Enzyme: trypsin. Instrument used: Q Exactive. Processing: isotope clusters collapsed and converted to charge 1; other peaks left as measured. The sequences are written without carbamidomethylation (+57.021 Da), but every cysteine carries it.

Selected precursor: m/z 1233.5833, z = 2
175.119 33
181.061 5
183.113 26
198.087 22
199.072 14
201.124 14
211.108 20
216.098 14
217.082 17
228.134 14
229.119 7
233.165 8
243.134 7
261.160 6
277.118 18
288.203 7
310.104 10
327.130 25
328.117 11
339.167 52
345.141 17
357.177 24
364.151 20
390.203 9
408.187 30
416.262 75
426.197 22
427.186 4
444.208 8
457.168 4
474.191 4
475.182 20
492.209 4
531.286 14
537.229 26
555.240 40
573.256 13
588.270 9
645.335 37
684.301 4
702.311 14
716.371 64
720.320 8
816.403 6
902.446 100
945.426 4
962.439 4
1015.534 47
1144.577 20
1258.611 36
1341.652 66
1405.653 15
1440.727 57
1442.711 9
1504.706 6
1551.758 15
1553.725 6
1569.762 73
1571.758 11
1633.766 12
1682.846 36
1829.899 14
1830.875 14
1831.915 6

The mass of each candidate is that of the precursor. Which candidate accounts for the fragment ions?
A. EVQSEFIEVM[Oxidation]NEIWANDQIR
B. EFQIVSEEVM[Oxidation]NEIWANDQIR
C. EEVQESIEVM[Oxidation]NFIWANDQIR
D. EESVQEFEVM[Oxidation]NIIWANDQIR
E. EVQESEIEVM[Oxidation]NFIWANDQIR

Answer: A

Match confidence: 99%
Peaks accounted for: 175.12 y1 | 198.09 int. QS-H2O | 199.07 int. SE-H2O | 201.12 a2 | 211.11 b2-H2O | 216.10 int. QS | 217.08 int. SE | 228.13 int. VQ | 229.12 b2 | 233.17 int. FI-CO | 243.13 int. IE | 261.16 int. FI | 277.12 int. EF | 288.20 y2 | 327.13 int. QSE-H2O | 339.17 b3-H2O | 345.14 int. QSE | 357.18 b3 | 364.15 int. SEF | 390.20 int. EFI | 416.26 y3 | 426.20 b4-H2O | 427.19 b4-NH3 | 444.21 b4 | 492.21 int. QSEF | 531.29 y4 | 555.24 b5-H2O | 573.26 b5 | 645.34 y5 | 702.31 b6-H2O | 716.37 y6 | 720.32 b6 | 902.45 y7 | 945.43 b8-NH3 | 962.44 b8 | 1015.53 y8 | 1144.58 y9 | 1258.61 y10 | 1341.65 y11-CH4SO | 1405.65 y11 | 1440.73 y12-CH4SO | 1504.71 y12 | 1569.76 y13-CH4SO | 1633.77 y13 | 1682.85 y14-CH4SO